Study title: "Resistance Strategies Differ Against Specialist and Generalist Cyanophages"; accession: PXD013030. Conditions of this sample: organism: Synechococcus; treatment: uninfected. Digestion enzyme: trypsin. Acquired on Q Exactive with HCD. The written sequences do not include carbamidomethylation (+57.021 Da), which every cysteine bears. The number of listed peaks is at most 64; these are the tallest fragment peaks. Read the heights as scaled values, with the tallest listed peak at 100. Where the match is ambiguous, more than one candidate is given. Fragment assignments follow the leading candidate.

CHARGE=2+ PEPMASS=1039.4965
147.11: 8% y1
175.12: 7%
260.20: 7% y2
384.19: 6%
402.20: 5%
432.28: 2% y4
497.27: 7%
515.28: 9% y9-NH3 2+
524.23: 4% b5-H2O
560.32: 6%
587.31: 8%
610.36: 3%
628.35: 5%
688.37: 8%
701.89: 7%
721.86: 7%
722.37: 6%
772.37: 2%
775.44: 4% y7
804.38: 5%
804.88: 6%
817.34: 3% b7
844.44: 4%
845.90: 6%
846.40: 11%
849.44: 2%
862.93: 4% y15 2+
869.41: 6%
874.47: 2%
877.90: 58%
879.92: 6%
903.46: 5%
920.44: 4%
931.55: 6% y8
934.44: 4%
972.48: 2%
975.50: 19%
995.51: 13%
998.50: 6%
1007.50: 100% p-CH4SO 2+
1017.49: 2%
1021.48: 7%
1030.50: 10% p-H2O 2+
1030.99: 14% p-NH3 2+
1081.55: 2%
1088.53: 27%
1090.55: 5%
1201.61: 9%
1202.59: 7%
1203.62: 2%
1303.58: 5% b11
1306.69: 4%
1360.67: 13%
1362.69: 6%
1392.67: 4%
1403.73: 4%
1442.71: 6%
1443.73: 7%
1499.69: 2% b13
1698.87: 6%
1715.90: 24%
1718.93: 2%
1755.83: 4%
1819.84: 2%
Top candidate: [Gln->pyro-Glu]-QIESTQM[Oxidation]NTDRPVM[Oxidation]TALK (prob. 0.90)
Monoisotopic mass: 2076.9820 Da; Error: -1.7 ppm; Precursor neutral mass: 2076.978 Da; Residues the ladder does not order: Q1-E3, S4-M7, N8-D10, P12-V13, T15-A16